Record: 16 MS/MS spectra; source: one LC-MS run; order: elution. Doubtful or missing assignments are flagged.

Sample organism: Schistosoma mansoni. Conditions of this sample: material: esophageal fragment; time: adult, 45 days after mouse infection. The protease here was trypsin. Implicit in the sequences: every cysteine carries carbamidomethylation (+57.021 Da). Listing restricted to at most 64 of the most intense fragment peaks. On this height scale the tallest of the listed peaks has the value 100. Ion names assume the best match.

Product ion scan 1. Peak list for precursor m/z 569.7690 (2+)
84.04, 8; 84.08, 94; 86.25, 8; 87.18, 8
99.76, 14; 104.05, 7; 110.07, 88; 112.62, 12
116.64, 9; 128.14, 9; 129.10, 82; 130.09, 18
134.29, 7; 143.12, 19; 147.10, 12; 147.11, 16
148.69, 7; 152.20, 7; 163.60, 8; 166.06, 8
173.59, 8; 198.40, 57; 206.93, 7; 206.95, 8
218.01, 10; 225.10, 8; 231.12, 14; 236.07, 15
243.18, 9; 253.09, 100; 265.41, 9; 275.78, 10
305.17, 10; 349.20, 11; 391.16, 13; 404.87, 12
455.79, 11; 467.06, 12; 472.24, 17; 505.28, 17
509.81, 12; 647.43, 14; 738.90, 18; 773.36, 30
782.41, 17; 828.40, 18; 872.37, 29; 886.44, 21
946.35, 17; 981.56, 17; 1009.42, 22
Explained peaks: 84.04 = E-H2O immonium, 84.08 = K-NH3 immonium, 104.05 = M immonium, 110.07 = H immonium, 129.10 = y1-H2O, 130.09 = y1-NH3, 147.11 = y1, 225.10 = a2, 253.09 = b2, 472.24 = y4, 773.36 = y7, 886.44 = y8
Best match: DHITAEGHMK 0.90
PTMs: none | Calculated mass: 1137.5237 Da | Precursor mass error: -0.2 ppm | Cleavages seen: 4 of 9 | Measured neutral mass: 1137.523 Da

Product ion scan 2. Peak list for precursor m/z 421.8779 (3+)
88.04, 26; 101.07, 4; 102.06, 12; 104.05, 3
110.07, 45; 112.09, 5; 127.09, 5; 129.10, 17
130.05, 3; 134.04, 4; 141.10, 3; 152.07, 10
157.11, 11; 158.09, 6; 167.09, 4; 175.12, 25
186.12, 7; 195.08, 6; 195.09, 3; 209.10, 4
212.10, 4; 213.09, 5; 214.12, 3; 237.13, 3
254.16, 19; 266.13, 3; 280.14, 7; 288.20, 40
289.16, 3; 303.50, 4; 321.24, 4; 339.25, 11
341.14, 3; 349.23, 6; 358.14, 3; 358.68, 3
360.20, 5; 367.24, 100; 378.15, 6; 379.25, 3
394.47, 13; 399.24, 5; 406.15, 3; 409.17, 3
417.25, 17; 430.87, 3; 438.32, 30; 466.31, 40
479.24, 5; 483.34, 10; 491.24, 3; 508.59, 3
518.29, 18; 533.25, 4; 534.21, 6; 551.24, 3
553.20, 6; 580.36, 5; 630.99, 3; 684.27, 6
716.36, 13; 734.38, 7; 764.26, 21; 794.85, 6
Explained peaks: 88.04 = D immonium, 101.07 = Q immonium, 110.07 = H immonium, 112.09 = R-NH3 immonium, 134.04 = y1, 167.09 = GH-CO internal, 175.12 = b3-H2O 2+, 186.12 = VN-CO internal, 195.09 = GH internal, 214.12 = VN internal, 237.13 = b2-NH3, 254.16 = b2, 266.13 = HQ internal, 339.25 = a3, 349.23 = b3-H2O, 358.14 = y3-H2O, 367.24 = b3, 438.32 = a4, 466.31 = b4, 553.20 = y5-NH3, 580.36 = b5, 684.27 = y7
Best match: RPLVNGGGHQND 0.90
PTMs: none | Calculated mass: 1262.6116 Da | Precursor mass error: +0.2 ppm | Cleavages seen: 5 of 11 | Measured neutral mass: 1262.612 Da

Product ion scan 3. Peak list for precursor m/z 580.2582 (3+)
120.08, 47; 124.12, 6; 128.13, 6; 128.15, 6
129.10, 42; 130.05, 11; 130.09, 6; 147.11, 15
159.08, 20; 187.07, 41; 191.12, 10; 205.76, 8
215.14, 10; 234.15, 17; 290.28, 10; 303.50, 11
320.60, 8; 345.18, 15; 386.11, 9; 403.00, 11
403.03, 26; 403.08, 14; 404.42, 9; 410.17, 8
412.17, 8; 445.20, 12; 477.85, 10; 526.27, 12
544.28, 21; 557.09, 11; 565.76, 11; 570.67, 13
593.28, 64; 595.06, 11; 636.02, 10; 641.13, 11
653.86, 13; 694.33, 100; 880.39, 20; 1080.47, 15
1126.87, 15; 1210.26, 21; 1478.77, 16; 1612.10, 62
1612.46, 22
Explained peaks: 129.10 = y1-H2O, 130.09 = y1-NH3, 147.11 = y1, 234.15 = y2, 345.18 = y3-H2O, 445.20 = b4, 526.27 = b5-H2O, 544.28 = b5, 593.28 = y5, 694.33 = y6, 880.39 = y8
Best match: KNDSVEGEDATTEESK 0.90
PTMs: none | Calculated mass: 1737.7541 Da | Precursor mass error: -0.8 ppm | Cleavages seen: 7 of 15 | Measured neutral mass: 1737.753 Da

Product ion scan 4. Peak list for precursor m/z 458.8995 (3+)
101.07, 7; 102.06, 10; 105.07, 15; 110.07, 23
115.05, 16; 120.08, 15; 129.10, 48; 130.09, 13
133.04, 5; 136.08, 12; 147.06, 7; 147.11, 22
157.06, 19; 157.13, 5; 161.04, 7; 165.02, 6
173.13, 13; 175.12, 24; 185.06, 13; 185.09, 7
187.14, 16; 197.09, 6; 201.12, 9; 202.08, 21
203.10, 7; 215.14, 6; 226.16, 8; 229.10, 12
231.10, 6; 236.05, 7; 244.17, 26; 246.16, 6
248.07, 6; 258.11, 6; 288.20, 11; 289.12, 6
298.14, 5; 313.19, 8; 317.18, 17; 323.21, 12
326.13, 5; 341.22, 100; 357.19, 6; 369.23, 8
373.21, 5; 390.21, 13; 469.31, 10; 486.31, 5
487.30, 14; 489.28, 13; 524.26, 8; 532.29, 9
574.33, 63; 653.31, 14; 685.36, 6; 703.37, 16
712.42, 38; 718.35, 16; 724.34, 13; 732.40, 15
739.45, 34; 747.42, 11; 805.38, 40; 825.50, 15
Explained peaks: 129.10 = y1-H2O, 130.09 = y1-NH3, 133.04 = C(cam) immonium, 147.11 = y1, 185.06 = b2-NH3, 202.08 = b2, 226.16 = y2-H2O, 244.17 = y2, 289.12 = b3, 323.21 = y3-H2O, 341.22 = y3, 357.19 = LGW internal, 469.31 = y4, 712.42 = y6, 825.50 = y7
Best match: SNSCTLGWKPPK 0.99
PTMs: only the fixed ones | Calculated mass: 1373.6762 Da | Precursor mass error: +0.4 ppm | Cleavages seen: 8 of 11 | Measured neutral mass: 1373.677 Da
Probable co-eluting peptide: LSNDVGWK (2+, m/z 459.74): 201.12 = b2, 390.21 = y3, 489.28 = y4, 718.35 = y6, 805.38 = y7

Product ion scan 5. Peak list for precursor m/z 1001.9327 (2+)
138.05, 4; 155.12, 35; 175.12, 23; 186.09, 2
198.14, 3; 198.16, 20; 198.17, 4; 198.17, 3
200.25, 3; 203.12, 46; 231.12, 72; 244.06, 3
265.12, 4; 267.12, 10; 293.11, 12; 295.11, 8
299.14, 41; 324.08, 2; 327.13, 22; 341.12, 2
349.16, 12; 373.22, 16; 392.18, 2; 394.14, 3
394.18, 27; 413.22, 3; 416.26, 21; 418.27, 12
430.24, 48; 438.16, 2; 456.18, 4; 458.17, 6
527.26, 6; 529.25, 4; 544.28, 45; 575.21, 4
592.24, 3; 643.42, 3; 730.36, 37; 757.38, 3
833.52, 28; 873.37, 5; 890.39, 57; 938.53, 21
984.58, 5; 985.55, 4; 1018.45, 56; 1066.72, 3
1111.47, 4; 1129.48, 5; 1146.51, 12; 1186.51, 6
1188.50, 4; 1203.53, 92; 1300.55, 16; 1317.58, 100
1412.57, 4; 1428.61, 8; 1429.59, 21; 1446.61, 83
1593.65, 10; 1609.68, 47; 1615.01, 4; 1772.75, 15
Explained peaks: 175.12 = y1, 186.09 = GQ internal, 203.12 = a2, 231.12 = b2, 265.12 = YE-CO internal, 267.12 = MY-CO internal, 293.11 = YE internal, 295.11 = MY internal, 299.14 = YY-CO internal, 327.13 = YY internal, 373.22 = y3, 394.18 = b3, 413.22 = y4-NH3, 430.24 = y4, 438.16 = YYE-H2O internal, 456.18 = YYE internal, 458.17 = MYY internal, 527.26 = y5-NH3, 544.28 = y5, 730.36 = y6, 873.37 = y7-NH3, 890.39 = y7, 1018.45 = y8, 1129.48 = y9-NH3, 1146.51 = y9, 1186.51 = y10-NH3, 1203.53 = y10, 1300.55 = y11-NH3, 1317.58 = y11, 1428.61 = y12-H2O, 1429.59 = y12-NH3, 1446.61 = y12, 1609.68 = y13, 1772.75 = y14
Best match: VMYYENGQQCWNGPTR 0.99
PTMs: only the fixed ones | Calculated mass: 2001.8462 Da | Precursor mass error: +2.3 ppm | Cleavages seen: 13 of 15 | Measured neutral mass: 2001.851 Da

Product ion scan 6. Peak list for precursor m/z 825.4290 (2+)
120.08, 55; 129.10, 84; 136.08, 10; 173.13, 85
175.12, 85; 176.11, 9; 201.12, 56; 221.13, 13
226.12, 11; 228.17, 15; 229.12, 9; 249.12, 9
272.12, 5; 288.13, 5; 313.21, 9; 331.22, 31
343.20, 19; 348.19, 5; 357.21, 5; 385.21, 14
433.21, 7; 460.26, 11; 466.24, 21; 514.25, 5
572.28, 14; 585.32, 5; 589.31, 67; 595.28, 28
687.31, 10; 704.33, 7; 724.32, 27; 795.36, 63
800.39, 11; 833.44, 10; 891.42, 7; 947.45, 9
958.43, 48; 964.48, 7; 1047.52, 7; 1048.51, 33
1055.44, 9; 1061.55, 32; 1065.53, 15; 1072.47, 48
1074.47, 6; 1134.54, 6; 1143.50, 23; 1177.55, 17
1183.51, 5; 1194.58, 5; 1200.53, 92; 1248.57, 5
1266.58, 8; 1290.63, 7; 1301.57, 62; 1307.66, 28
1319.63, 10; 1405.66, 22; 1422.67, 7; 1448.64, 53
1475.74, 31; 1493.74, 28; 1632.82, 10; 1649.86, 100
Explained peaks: 120.08 = F immonium, 175.12 = y1, 228.17 = b2, 313.21 = y2-H2O, 331.22 = y2, 343.20 = b3, 357.21 = KDL internal, 460.26 = y3, 572.28 = y4-NH3, 585.32 = b5, 589.31 = y4, 687.31 = y5-NH3, 704.33 = y5, 800.39 = y6-NH3, 833.44 = b7, 947.45 = y7-NH3, 964.48 = y7, 1047.52 = y8-H2O, 1048.51 = y8-NH3, 1061.55 = b9, 1065.53 = y8, 1177.55 = y9-NH3, 1194.58 = y9, 1290.63 = y10-NH3, 1307.66 = y10, 1319.63 = b11, 1405.66 = y11-NH3, 1475.74 = b12
Best match: VKDLETFLDEERR 0.99
PTMs: none | Calculated mass: 1648.8420 Da | Precursor mass error: +0.8 ppm | Cleavages seen: 11 of 12 | Measured neutral mass: 1648.843 Da
Probable co-eluting peptide: TVFTGANYAEEYQR (2+, m/z 824.88): 201.12 = b2, 348.19 = b3, 466.24 = y3, 595.28 = y4, 724.32 = y5, 795.36 = y6, 958.43 = y7, 1072.47 = y8, 1143.50 = y9, 1200.53 = y10, 1301.57 = y11, 1448.64 = y12

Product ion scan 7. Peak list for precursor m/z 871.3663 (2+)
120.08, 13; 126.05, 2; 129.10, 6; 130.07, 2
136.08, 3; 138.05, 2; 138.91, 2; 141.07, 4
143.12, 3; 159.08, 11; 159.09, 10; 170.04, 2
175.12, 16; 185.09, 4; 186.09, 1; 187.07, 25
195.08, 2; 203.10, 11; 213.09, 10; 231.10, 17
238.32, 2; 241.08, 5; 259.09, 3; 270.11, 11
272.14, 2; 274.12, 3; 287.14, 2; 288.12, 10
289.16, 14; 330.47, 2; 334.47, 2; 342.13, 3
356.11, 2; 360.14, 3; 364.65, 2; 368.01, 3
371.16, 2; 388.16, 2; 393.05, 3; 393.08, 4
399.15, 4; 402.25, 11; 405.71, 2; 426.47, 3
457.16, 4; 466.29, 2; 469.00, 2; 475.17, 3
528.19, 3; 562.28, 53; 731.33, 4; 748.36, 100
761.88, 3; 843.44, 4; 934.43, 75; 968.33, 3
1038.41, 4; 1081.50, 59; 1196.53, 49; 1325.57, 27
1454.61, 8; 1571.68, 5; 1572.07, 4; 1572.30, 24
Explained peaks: 120.08 = F immonium, 159.08 = a2, 159.09 = W immonium, 175.12 = y1, 187.07 = b2, 203.10 = ET-CO internal, 213.09 = ET-H2O internal, 231.10 = ET internal, 241.08 = EE-H2O internal, 259.09 = EE internal, 270.11 = b3-H2O, 272.14 = y2-NH3, 274.12 = CI internal, 288.12 = b3, 289.16 = y2, 342.13 = ETE-H2O internal, 360.14 = ETE internal, 399.15 = b4-H2O, 402.25 = y3, 475.17 = TEED internal, 528.19 = b5-H2O, 562.28 = y4, 731.33 = y5-NH3, 748.36 = y5, 934.43 = y6, 1081.50 = y7, 1196.53 = y8, 1325.57 = y9, 1454.61 = y10
Best match: GETEEDFWWCINR 0.99
PTMs: only the fixed ones | Calculated mass: 1740.7202 Da | Precursor mass error: -1.2 ppm | Cleavages seen: 11 of 12 | Measured neutral mass: 1740.718 Da

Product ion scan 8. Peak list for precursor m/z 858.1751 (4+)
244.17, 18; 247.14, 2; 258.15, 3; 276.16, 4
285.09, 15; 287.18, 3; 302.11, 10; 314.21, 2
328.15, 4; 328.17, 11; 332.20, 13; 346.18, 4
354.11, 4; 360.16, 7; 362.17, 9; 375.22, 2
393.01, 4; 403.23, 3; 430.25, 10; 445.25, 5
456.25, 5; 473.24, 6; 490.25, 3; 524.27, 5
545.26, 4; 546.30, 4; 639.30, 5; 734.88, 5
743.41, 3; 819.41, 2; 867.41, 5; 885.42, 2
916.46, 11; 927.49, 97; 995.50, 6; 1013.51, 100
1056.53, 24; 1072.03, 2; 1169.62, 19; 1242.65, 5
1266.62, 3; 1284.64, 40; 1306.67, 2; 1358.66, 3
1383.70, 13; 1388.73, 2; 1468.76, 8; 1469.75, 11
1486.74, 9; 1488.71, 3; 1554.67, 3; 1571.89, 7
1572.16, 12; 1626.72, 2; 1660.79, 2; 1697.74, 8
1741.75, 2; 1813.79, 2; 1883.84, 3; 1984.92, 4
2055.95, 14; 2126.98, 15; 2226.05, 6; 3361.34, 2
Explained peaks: 258.15 = y2-H2O, 276.16 = y2, 302.11 = b2, 328.15 = PET internal, 360.16 = PDF internal, 375.22 = y3, 456.25 = PETK internal, 473.24 = PDFL internal, 490.25 = y4, 524.27 = PPTLD internal, 639.30 = PPTLDD internal, 734.88 = y13 2+, 819.41 = y7, 916.46 = y8, 995.50 = y9-H2O, 1013.51 = y9, 1242.65 = y11, 1468.76 = y13, 1469.75 = y13 isotope, 1660.79 = b14
Best match: WDSSPDFLINLEKDTAEPETKPPTLDDVEK 0.90
PTMs: none | Calculated mass: 3428.6511 Da | Precursor mass error: +5.9 ppm | Cleavages seen: 10 of 29 | Measured neutral mass: 3428.671 Da
Probable co-eluting peptide: AIFVDLEPNVVDEVR (2+, m/z 857.96): 332.20 = b3, 403.23 = y3, 546.30 = b5, 927.49 = y8, 1056.53 = y9, 1169.62 = y10, 1284.64 = y11, 1383.70 = y12

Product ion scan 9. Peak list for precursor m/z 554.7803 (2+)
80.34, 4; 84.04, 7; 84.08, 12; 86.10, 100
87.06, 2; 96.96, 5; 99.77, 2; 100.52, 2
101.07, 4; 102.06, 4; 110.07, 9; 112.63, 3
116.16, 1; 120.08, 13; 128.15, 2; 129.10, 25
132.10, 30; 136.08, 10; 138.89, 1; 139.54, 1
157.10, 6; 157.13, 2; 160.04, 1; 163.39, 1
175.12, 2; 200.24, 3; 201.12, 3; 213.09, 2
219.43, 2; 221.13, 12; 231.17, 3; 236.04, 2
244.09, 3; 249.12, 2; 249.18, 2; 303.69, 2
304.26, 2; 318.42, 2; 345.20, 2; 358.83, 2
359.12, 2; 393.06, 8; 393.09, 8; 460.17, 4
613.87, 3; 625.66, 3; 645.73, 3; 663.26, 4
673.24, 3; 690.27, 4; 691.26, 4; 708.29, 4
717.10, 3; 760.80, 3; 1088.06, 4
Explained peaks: 84.04 = E-H2O immonium, 86.10 = L/I immonium, 87.06 = N immonium, 102.06 = E immonium, 120.08 = F immonium, 129.10 = GV-CO internal, 132.10 = y1, 157.10 = GV internal, 221.13 = a2, 231.17 = y2, 244.09 = NE internal, 249.12 = b2, 359.12 = DNE internal, 460.17 = TDNE internal, 690.27 = b6-H2O, 691.26 = b6-NH3, 708.29 = b6
Best match: TFTDNELGVL 0.90
PTMs: none | Calculated mass: 1107.5448 Da | Precursor mass error: +1.1 ppm | Cleavages seen: 4 of 9 | Measured neutral mass: 1107.546 Da

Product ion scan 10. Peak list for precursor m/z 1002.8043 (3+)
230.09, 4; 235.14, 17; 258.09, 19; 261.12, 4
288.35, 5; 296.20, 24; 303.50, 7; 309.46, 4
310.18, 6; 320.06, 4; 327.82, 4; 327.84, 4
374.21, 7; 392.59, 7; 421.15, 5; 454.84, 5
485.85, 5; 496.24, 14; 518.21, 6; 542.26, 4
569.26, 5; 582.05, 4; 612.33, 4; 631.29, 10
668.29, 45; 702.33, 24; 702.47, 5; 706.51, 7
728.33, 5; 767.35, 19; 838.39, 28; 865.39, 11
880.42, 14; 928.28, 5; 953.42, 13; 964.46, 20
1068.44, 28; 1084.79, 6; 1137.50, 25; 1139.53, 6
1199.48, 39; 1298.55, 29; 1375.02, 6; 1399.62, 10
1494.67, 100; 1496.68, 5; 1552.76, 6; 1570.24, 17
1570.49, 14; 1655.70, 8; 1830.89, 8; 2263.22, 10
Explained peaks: 230.09 = PC-CO internal, 235.14 = a2, 258.09 = PC internal, 261.12 = YP internal, 296.20 = PVV internal, 310.18 = y2, 374.21 = PYL internal, 421.15 = YPC internal, 496.24 = y4, 518.21 = YPCP internal, 542.26 = PVVMD internal, 631.29 = PCPYL internal, 668.29 = y6, 702.33 = PCPYLA internal, 767.35 = y7, 838.39 = y8, 953.42 = y9, 964.46 = b8, 1068.44 = y10, 1199.48 = y11, 1298.55 = y12, 1399.62 = b12, 1494.67 = y14
Best match: VYPCPYLAYSNALPVVMDDAVGDGEYK 0.90
PTMs: only the fixed ones | Calculated mass: 3005.3827 Da | Precursor mass error: +2.8 ppm | Cleavages seen: 12 of 26 | Measured neutral mass: 3005.391 Da

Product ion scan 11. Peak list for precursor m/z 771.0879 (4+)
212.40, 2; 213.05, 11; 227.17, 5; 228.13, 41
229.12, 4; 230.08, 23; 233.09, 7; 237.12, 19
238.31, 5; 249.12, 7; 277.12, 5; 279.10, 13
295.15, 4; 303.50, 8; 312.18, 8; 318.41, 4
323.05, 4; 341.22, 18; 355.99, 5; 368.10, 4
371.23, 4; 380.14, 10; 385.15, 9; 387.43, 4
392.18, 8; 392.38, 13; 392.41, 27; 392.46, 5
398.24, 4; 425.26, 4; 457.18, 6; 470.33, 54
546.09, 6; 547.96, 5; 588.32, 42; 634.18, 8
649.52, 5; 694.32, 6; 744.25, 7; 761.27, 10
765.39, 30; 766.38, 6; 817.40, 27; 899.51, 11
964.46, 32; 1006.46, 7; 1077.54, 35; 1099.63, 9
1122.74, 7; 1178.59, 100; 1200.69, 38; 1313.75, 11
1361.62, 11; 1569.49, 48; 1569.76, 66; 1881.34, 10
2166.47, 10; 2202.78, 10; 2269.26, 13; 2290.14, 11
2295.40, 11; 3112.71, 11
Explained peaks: 213.05 = b2-NH3, 230.08 = b2, 295.15 = y2-NH3, 312.18 = y2, 380.14 = TYD internal, 392.18 = YDL internal, 425.26 = y3, 457.18 = GDFH internal, 588.32 = y4, 761.27 = b7-NH3, 817.40 = y6, 964.46 = y7, 1077.54 = y8, 1178.59 = y9
Best match: DNEGNFTYDLYDGDFHTLFNDYLHR 0.90
PTMs: none | Calculated mass: 3080.3213 Da | Precursor mass error: +0.4 ppm | Cleavages seen: 8 of 24 | Measured neutral mass: 3080.322 Da

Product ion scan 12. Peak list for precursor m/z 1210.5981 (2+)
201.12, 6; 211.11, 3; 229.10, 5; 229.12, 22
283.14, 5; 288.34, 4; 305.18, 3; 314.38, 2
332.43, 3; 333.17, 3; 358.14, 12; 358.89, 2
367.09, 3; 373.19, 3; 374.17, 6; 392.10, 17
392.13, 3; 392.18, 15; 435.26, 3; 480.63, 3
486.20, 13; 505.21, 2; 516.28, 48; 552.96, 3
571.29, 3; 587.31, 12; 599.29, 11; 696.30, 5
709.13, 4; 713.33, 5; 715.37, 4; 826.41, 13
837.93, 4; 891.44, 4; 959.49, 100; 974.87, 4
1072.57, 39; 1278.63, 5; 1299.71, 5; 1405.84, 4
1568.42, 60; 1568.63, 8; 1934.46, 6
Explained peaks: 201.12 = a2, 211.11 = b2-H2O, 229.10 = MP internal, 229.12 = b2, 283.14 = APN internal, 305.18 = y3, 358.14 = PME internal, 373.19 = PFQ internal, 374.17 = b3-H2O, 392.18 = b3, 486.20 = PMEQ internal, 505.21 = b4-H2O, 516.28 = y5, 587.31 = y6, 599.29 = PMEQL internal, 713.33 = PMEQLN internal, 715.37 = y7, 959.49 = y9, 1299.71 = y12
Best match: EVYMPMEQLNILPFQAPNASK 0.90
PTMs: none | Calculated mass: 2419.1916 Da | Precursor mass error: -4.1 ppm | Cleavages seen: 8 of 20 | Measured neutral mass: 2419.182 Da

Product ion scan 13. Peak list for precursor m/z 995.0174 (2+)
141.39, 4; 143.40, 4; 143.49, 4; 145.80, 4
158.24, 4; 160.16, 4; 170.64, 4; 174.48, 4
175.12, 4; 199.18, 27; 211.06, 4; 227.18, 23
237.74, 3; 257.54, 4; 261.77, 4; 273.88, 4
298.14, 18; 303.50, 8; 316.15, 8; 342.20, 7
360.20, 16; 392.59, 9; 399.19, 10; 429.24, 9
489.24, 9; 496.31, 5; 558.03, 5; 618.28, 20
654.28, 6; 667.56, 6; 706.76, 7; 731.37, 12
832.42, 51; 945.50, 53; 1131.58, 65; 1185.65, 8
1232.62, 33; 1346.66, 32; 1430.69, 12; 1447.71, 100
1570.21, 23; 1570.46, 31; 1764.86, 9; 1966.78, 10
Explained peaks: 175.12 = y1, 199.18 = a2, 227.18 = b2, 298.14 = LDS-H2O internal, 316.15 = LDS internal, 342.20 = b3, 360.20 = y4, 429.24 = b4, 489.24 = y5, 618.28 = y6, 731.37 = y7, 832.42 = y8, 945.50 = y9, 1131.58 = y10, 1232.62 = y11, 1346.66 = y12, 1430.69 = y13-NH3, 1447.71 = y13
Best match: LLDSLTNTWITIEEGAGR 0.99
PTMs: none | Calculated mass: 1988.0215 Da | Precursor mass error: -0.6 ppm | Cleavages seen: 14 of 17 | Measured neutral mass: 1988.020 Da

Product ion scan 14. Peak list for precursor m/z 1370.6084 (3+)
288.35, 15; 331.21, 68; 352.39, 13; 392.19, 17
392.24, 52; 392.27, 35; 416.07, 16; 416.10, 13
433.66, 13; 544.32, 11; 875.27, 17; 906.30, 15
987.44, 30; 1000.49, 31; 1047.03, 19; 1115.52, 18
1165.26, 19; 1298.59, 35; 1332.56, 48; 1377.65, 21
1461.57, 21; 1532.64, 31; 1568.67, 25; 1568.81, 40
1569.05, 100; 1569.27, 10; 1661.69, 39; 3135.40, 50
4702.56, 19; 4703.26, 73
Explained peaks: 331.21 = y3, 544.32 = y5, 1000.49 = y9, 1115.52 = y10, 1332.56 = y12, 1532.64 = y14, 1661.69 = y15
Best match: NLTDYLVDEGGSEEEALIAETQAEAEGCDNNNNNVVGR 0.60
Measured neutral mass: 4108.803 Da

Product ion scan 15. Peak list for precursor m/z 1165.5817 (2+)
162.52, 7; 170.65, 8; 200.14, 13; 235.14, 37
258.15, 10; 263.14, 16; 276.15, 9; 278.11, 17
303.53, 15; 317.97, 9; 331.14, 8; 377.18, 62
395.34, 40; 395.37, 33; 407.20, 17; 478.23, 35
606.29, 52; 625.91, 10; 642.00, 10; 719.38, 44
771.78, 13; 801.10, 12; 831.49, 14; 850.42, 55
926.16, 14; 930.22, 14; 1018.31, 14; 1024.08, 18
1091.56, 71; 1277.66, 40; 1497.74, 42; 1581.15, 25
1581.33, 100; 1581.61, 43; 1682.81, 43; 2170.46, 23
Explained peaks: 235.14 = a2, 258.15 = y2-H2O, 263.14 = b2, 276.15 = y2, 278.11 = YN internal, 331.14 = QAM internal, 377.18 = b3, 407.20 = y3, 478.23 = y4, 606.29 = y5, 719.38 = y6, 850.42 = y7, 1091.56 = y9, 1277.66 = y11, 1497.74 = y13
Best match: VYNLGTGQGYSVLQMIQAMEK 0.99
PTMs: none | Calculated mass: 2329.1446 Da | Precursor mass error: +1.8 ppm | Cleavages seen: 11 of 20 | Measured neutral mass: 2329.149 Da

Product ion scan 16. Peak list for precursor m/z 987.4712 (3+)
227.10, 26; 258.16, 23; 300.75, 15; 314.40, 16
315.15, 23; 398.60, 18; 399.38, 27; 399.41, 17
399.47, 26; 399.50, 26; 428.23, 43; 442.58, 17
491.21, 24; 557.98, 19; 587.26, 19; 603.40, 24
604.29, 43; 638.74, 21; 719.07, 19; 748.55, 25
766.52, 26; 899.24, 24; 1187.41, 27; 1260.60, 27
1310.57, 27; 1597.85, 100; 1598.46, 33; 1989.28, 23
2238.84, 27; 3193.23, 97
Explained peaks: 315.15 = b2, 428.23 = b3, 491.21 = y4, 587.26 = y5-NH3, 604.29 = y5, 1260.60 = y11
Best match: QWIIFDGDVDPEWVENLNSVLDDNK 0.60
Measured neutral mass: 2959.392 Da